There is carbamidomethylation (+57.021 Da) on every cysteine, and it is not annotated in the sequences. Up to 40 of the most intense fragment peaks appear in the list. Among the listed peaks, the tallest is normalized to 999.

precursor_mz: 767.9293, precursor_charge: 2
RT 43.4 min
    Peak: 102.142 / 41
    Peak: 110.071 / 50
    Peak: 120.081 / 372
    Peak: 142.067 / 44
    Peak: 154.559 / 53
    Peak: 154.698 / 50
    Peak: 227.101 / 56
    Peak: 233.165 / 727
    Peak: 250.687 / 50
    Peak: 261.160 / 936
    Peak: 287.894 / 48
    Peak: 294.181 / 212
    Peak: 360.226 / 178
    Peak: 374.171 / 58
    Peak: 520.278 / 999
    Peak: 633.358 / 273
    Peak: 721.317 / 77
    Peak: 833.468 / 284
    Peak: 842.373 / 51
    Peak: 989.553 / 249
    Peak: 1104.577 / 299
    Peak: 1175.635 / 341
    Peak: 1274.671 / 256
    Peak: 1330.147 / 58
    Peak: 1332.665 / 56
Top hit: LFVADGVSILPEFK
Chance of being right: 0.99
Molecular formula: C74H115N15O20
Intensity explained: 86%
Bond coverage: 8 of 13
Species: Periplaneta americana
Residues whose order the peaks leave open: L1-F2, G6-V7, S8-I9, P11-E12, F13-K14
Peak annotations:
- imm. F, 120.081
- int(PE), 227.101
- a2, 233.165
- b2, 261.160
- y2, 294.181
- b3, 360.226
- int(PEF), 374.171
- y4, 520.278
- y5, 633.358
- y7, 833.468
- y9, 989.553
- y10, 1104.577
- y11, 1175.635

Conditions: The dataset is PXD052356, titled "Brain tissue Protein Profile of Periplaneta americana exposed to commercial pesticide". The specimen is from Periplaneta americana. Digested with trypsin. MS2 spectra: HCD, acquired on Q Exactive.